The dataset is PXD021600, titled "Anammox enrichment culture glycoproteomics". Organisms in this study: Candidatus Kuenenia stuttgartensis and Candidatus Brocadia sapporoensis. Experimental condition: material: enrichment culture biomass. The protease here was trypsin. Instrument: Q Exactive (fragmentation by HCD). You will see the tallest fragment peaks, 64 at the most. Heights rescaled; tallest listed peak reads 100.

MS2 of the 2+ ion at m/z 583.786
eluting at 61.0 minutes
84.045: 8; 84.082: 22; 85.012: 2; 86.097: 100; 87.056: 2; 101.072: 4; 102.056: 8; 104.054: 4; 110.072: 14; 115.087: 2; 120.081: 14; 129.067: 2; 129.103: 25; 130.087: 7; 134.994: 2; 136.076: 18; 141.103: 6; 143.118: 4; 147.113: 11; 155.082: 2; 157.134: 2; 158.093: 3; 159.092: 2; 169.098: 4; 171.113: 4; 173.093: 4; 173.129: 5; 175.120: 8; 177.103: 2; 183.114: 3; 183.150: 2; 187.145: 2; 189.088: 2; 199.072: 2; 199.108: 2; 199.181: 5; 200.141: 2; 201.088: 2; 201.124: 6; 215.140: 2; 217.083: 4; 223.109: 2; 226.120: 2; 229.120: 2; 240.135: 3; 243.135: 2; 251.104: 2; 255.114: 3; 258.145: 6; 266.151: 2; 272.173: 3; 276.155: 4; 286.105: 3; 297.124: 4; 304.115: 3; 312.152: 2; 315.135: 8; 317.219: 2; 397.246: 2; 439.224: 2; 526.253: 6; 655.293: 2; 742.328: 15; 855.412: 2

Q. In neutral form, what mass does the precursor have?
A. Using (m/z − 1.00728) × 2, the mass is 1165.557 Da.

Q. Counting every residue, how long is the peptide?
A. The peptide is 10 residues long.

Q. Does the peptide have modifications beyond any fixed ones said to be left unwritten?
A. Yep: cyclisation to pyroglutamate on the N-terminus.

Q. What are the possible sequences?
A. (pyro)-QSLISESYEK
Confidence: high
Other contenders: n/a

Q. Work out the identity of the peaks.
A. a_1 (84.045), imm. K-NH3 (84.082), imm. L/I (86.097), imm. Q (101.072), imm. E (102.056), y_1-H2O (129.103), y_1-NH3 (130.087), imm. Y (136.076), y_1 (147.113), internal SL-CO (173.129), internal SL-H2O (183.114), internal SE-CO (189.088), b_2 (199.072), internal SL (201.124), internal SE (217.083), internal SY-CO (223.109), internal SY (251.104), y_2-H2O (258.145), y_2 (276.155), internal SES-H2O (286.105), internal SES (304.115), b_3 (312.152), y_3 (439.224), y_4 (526.253), y_5 (655.293), y_6 (742.328), y_7 (855.412)

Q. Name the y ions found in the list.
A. y1, y2, y3, y4, y5, y6 and y7.